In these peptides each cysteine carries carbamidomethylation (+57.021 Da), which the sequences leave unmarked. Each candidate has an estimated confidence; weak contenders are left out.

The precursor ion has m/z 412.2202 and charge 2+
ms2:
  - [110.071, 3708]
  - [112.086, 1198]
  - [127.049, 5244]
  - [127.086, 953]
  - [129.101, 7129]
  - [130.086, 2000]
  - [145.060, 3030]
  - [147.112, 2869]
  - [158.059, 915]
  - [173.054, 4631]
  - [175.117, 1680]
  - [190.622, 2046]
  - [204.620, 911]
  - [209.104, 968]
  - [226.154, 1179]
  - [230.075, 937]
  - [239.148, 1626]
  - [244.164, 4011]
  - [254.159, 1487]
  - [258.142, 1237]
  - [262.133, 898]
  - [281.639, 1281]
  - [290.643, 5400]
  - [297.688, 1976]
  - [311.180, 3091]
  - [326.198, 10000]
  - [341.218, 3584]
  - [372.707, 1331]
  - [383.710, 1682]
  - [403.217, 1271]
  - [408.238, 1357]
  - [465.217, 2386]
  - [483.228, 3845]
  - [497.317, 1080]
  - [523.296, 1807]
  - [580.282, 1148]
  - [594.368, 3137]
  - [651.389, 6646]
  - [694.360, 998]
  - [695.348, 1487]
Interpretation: GDGPRPPK - 99%
Monoisotopic mass: 822.4348 Da
Precursor mass error: -10.9 ppm
Explained intensity: 73%
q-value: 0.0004
Cleavage: one end was not made by the enzyme
Order not shown by the fragments: none
Fragment ions:
m/z 112.086: immonium R-NH3
m/z 129.101: y1-H2O
m/z 130.086: y1-NH3
m/z 145.060: a2
m/z 147.112: y1
m/z 173.054: b2
m/z 226.154: y2-H2O
m/z 230.075: b3
m/z 244.164: y2
m/z 254.159: internal PR
m/z 281.639: b6-H2O 2+
m/z 290.643: b6 2+
m/z 297.688: y5 2+
m/z 311.180: internal GPR
m/z 326.198: y6 2+
m/z 341.218: y3
m/z 383.710: y7 2+
m/z 403.217: precursor-H2O 2+
m/z 465.217: b5-H2O
m/z 483.228: b5
m/z 497.317: y4
m/z 580.282: b6
m/z 594.368: y5
m/z 651.389: y6

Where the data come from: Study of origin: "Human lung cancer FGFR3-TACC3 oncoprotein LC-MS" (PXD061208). The sample comes from Homo sapiens. Sample conditions: strain: A549; material: cell lysate immunoprecipitate; extract: anti-FLAG immunoprecipitation. Protease for the digest: trypsin. The fragmentation method was HCD, and the measurements were made on Orbitrap Exploris 480.